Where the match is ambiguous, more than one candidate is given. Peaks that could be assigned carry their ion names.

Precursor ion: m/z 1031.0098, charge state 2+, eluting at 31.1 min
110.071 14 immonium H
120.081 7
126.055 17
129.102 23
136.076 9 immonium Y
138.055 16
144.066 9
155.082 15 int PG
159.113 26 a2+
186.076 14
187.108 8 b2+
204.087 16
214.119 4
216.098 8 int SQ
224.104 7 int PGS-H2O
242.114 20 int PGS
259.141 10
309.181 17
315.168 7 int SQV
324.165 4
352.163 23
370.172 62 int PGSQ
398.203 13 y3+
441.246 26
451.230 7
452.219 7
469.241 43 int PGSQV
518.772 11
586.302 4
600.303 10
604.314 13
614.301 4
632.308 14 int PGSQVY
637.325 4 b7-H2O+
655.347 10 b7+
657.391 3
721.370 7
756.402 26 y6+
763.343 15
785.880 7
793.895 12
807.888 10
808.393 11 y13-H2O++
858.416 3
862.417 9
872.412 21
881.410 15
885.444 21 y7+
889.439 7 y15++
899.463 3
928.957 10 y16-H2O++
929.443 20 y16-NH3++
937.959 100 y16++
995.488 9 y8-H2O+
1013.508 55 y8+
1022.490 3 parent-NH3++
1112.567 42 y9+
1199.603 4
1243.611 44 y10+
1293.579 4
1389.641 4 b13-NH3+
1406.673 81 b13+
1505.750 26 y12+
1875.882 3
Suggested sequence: SVPGSQVYMVQETRTHEI
Probability: 0.70
Alternative assignments: SVPGQSVYMVQETRTHEI [0.30]
The peaks leave doubt about the order of one residue pair.
Measured neutral mass: 2060.005 Da

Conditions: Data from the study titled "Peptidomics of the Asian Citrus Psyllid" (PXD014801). Taxon: Diaphorina citri. Peptides extracted with phenol, chloroform/methanol or TCA/acetone methods, separated by centrifugal ultrafiltration, desalted, and analysed by high-resolution LC-MS/MS on an Orbitrap Fusion Lumos. Note that the peptides were measured with no protease digestion. Spectra from Orbitrap Fusion Lumos.